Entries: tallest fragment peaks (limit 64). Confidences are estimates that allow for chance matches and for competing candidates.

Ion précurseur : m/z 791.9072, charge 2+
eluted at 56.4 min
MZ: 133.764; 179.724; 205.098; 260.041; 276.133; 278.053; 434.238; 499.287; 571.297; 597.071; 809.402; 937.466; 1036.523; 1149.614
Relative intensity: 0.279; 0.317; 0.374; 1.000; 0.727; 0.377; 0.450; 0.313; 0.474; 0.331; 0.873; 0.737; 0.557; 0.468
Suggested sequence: FGAASLVQHTHTASR
Confidence: confident
Elemental formula: C68H107N23O21
Theoretical neutral mass: 1581.8012 Da
Mass error: -0.8 ppm
Explained intensity: 64%
Backbone bonds with an ion: 8 of 14
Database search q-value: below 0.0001
Precursor neutral mass: 1581.800 Da
Order taken from the database: F1-G2, A4-S5, H9-T10, T12-R15
Fragment assignments:
- y4, 434.238
- y5 +H, 571.297
- y7 +HT, 809.402
- y8 +Q, 937.466
- y9 +V, 1036.523
- y10 +L, 1149.614
- b2 +FG, 205.098
- b3 +A, 276.133

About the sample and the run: The study covers Leishmania tarentolae and Trypanosoma cruzi cruzi. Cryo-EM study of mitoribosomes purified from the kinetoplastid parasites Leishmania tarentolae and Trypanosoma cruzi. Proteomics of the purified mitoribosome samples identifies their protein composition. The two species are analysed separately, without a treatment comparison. Cleaved with trypsin. The instrument in this experiment was Q Exactive.